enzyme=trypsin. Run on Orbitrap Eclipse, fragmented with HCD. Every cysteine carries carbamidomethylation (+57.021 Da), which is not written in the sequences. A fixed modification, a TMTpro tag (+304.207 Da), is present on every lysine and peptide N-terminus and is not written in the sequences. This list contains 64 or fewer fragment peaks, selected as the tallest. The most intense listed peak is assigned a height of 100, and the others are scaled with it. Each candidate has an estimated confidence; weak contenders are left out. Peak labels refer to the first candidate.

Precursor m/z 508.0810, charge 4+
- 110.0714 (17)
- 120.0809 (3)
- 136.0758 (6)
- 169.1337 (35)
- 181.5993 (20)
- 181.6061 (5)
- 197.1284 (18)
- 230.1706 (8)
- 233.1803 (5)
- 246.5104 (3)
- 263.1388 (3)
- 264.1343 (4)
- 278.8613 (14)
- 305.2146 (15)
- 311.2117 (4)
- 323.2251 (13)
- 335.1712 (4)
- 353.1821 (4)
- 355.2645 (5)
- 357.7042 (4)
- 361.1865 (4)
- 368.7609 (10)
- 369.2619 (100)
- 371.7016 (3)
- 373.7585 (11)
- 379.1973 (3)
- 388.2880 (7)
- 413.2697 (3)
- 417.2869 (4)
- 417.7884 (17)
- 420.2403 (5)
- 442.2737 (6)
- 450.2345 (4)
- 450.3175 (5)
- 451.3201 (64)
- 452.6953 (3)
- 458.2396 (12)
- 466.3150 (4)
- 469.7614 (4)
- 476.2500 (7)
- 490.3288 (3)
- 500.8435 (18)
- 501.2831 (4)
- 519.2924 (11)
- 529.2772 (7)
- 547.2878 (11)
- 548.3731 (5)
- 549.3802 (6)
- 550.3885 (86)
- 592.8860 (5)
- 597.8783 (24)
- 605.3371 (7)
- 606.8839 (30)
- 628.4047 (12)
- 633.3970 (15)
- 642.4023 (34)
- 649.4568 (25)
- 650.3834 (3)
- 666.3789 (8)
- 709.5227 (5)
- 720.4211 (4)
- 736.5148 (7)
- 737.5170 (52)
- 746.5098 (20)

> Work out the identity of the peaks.
mz,ion
451.3201,y1
550.3885,y2
649.4568,y3
746.5098,y4
373.7585,y4++
737.5170,b1
369.2619,b1++
417.7884,b2++
466.3150,b3++
606.8839,b6++
642.4023,b7++
597.8783,b6-H2O++
633.3970,b7-H2O++
709.5227,a1
169.1337,internal PV-CO
197.1284,internal PV
353.1821,internal PPSA
379.1973,internal PPPS
450.2345,internal PPPSA
476.2500,internal PPPPS
547.2878,internal PPPPSA
305.2146,intact tag

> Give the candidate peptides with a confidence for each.
KPPPPSAPVVK
Confidence: 0.99

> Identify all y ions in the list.
y1, y2, y3 and y4.

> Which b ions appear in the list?
b1, b2, b3, b6 and b7.